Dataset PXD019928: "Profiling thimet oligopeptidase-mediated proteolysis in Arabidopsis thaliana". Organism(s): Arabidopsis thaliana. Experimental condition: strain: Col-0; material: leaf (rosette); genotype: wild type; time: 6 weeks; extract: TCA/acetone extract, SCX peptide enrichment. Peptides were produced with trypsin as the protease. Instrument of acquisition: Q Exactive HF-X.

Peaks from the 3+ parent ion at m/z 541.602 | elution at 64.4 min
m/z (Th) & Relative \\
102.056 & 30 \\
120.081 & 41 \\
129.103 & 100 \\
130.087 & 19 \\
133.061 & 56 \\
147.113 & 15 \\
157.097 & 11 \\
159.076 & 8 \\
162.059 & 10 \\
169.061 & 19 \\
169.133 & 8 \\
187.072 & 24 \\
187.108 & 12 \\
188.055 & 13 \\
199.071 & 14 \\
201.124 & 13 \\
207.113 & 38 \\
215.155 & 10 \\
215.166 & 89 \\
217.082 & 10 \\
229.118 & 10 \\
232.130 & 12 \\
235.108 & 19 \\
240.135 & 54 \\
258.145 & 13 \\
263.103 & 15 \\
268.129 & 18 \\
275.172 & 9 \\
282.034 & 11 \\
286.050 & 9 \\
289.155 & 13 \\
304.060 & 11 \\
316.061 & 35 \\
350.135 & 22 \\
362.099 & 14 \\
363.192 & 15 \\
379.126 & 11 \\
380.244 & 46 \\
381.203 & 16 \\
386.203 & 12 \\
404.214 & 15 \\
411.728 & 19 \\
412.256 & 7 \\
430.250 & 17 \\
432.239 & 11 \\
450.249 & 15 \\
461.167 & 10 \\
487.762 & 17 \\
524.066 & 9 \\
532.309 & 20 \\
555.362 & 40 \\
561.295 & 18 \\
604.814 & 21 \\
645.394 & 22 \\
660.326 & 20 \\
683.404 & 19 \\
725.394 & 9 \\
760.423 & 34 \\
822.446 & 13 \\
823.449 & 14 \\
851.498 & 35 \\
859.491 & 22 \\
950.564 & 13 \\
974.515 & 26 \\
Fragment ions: 147.11 y1 +K | 275.17 y2 +Q | 404.21 y3 +E | 532.31 y4 +K | 645.39 y5 +I | 760.42 y6 +D | 859.49 y7 +V | 430.25 y7 2+ | 974.52 y8 +D | 487.76 y8 2+ | 561.30 y9 2+ +F | 604.81 y10 2+ +S | 187.07 b2 +EG | 129.10 y1-H2O | 130.09 y1-NH3 | 386.20 y3-H2O | 660.33 y11-H2O 2+ | 169.06 b2-H2O | 268.13 b3-H2O | 102.06 a1 | 159.08 a2 | 258.15 a3 | 350.14 int(SFD) | 120.08 imm. F
Rank 1: EGVESFDVDIKEQK, 0.99
Mods: none
Formula: C70H111N17O27
Bond coverage: 11 of 13
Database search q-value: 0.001
Neutral mass: 1621.784 Da
Termini: one end was not made by the enzyme